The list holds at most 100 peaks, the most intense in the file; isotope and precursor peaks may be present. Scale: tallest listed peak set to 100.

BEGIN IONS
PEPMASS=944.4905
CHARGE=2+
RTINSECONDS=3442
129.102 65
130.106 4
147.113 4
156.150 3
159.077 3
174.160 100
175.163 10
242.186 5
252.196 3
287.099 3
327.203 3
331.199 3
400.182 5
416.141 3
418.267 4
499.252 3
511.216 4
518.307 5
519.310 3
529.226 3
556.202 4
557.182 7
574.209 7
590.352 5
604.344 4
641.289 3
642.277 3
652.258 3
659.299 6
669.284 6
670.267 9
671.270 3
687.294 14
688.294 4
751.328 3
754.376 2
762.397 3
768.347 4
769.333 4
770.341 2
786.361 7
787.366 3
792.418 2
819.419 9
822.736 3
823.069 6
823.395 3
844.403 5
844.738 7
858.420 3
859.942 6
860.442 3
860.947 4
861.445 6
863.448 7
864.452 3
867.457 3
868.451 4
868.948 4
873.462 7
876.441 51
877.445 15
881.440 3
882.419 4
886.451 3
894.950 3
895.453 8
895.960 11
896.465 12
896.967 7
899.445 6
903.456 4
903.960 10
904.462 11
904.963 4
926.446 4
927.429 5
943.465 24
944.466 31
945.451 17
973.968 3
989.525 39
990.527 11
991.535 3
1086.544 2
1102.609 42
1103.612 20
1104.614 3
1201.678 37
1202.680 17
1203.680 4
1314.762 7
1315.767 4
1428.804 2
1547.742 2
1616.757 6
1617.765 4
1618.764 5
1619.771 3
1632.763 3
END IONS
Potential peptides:
1. SAEN(deam)GNIVIIGGGDTATVAK | 95%
Mods: deamidation on N4; Chemical formula: C79H134N22O31; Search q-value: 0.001; Organism: Candida albicans
Peak assignments: 129.10 [y1-H2O]; 130.11 [y1-H2O isotope]; 147.11 [y1]; 159.08 [b2]; 287.10 [int(N(deam)GN)]; 327.20 [int(NIV)]; 400.18 [int(N(deam)GNI)]; 416.14 [int(EN(deam)GN)]; 418.27 [y4]; 556.20 [b6-H2O]; 557.18 [b6-NH3]; 574.21 [b6]; 590.35 [y6]; 659.30 [a7]; 669.28 [b7-H2O]; 670.27 [b7-NH3]; 671.27 [b7-NH3 isotope]; 687.29 [b7]; 688.29 [b7 isotope]; 762.40 [y8]; 768.35 [b8-H2O]; 769.33 [b8-NH3]; 770.34 [b8-NH3 isotope]; 786.36 [b8]; 787.37 [b8 isotope]; 792.42 [y17-NH3^2+]; 819.42 [y9]; 876.44 [y10]; 877.45 [y10 isotope]; 881.44 [b9-H2O]; 882.42 [b9-NH3]; 899.45 [b9]; 989.53 [y11]; 990.53 [y11 isotope]; 991.54 [y11 2nd isotope]; 1102.61 [y12]; 1103.61 [y12 isotope]; 1104.61 [y12 2nd isotope]; 1201.68 [y13]; 1202.68 [y13 isotope]; 1203.68 [y13 2nd isotope]; 1314.76 [y14]; 1315.77 [y14 isotope]; 1428.80 [y15]

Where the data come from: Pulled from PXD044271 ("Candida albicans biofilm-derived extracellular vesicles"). Sampled organism(s): Candida albicans. Sample details: strain: SC5314; material: biofilm-derived extracellular vesicles; medium: RPMI 1640 with HEPES; time: 48 h biofilm growth. The digest was prepared with trypsin. Instrument | Q Exactive HF.